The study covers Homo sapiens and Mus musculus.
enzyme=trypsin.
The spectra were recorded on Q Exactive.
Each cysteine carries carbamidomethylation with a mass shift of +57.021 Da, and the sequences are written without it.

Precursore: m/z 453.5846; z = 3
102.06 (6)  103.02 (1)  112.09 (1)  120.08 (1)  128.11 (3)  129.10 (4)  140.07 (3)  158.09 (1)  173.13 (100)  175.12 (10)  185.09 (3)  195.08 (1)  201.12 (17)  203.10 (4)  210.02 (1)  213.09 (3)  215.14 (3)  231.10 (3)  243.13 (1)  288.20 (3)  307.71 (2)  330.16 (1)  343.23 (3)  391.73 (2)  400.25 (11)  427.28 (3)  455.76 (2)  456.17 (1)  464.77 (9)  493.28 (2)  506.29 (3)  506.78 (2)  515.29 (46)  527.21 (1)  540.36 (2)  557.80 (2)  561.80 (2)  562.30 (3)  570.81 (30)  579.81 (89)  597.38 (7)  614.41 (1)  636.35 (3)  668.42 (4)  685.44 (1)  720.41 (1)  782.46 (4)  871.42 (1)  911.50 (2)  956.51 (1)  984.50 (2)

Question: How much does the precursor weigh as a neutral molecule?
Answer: 1357.732 Da, found by subtracting 1.00728 from the m/z and multiplying the difference by 3.

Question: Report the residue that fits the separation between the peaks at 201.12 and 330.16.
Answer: A residue mass of 129.04, that of glutamate (E), matches the observed gap of 129.04.

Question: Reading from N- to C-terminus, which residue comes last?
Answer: Arginine [R].

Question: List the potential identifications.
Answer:
* SLETENAGLRLR (99%)

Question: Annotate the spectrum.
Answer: immonium E at 102.06 | immonium R-NH3 at 112.09 | y(1)-NH3 at 158.09 | a(2) at 173.13 | y(1) at 175.12 | b(2) at 201.12 | int ET-CO at 203.10 | int ET-H2O at 213.09 | int LE-CO at 215.14 | int ET at 231.10 | int LE at 243.13 | y(2) at 288.20 | y(5)++ at 307.71 | b(3) at 330.16 | y(6)++ at 343.23 | y(7)-NH3++ at 391.73 | y(7)++ at 400.25 | y(3)-NH3 at 427.28 | y(8)-H2O++ at 455.76 | y(8)++ at 464.77 | y(9)-H2O++ at 506.29 | y(9)-NH3++ at 506.78 | y(9)++ at 515.29 | y(4)-NH3 at 540.36 | y(10)-H2O++ at 570.81 | y(10)++ at 579.81 | y(5)-NH3 at 597.38 | y(5) at 614.41 | y(11)++ at 636.35 | y(6)-NH3 at 668.42 | y(6) at 685.44 | y(7)-NH3 at 782.46 | y(8)-NH3 at 911.50

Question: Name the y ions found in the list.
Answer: y1, y2, y5, y6, y7, y8, y9, y10 and y11.

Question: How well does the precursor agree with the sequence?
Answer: Referenced to the computed m/z of 453.5844, the error is +0.4 ppm.

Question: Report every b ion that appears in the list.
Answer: b2 and b3.

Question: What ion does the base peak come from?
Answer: The annotation at m/z 173.13 is a(2), which stands for the first 2 residues (SL), charge 1+, minus CO.